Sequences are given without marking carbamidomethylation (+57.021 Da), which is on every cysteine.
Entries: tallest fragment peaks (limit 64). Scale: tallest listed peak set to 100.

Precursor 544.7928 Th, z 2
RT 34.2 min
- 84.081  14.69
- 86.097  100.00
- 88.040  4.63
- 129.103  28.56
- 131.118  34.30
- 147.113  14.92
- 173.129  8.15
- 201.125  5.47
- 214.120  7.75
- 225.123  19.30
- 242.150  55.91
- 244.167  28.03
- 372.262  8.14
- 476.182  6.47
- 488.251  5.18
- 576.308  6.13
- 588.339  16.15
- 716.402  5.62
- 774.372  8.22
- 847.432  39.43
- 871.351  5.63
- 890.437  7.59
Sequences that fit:
- LQMQSEKPK - very strong, 99%
PTMs: none
Formula: C46H81N13O15S
Calculated monoisotopic mass: 1087.5696 Da
Bond coverage: 7 of 8
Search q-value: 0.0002
Measured neutral mass: 1087.571 Da
Assignments: 147.113 y1, 244.167 y2, 372.262 y3, 588.339 y5, 716.402 y6, 847.432 y7, 488.251 y8^2+, 242.150 b2, 129.103 y1-H2O, 225.123 b2-NH3, 476.182 int(MQSE), 84.081 Imm-K-NH3, 86.097 Imm-L/I

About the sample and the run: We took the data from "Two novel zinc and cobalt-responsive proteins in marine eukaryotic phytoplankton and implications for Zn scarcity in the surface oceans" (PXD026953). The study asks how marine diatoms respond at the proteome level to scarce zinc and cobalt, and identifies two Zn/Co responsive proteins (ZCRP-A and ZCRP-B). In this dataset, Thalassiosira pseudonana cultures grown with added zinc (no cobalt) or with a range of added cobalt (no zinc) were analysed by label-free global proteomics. Recorded for this sample: organism: Thalassiosira pseudonana; strain: CCMP1335; material: whole cells; treatment: zinc added (no cobalt); time: log phase; medium: EDTA-buffered trace metal seawater medium. Proteins were subjected to digestion with trypsin. The instrument was Q Exactive.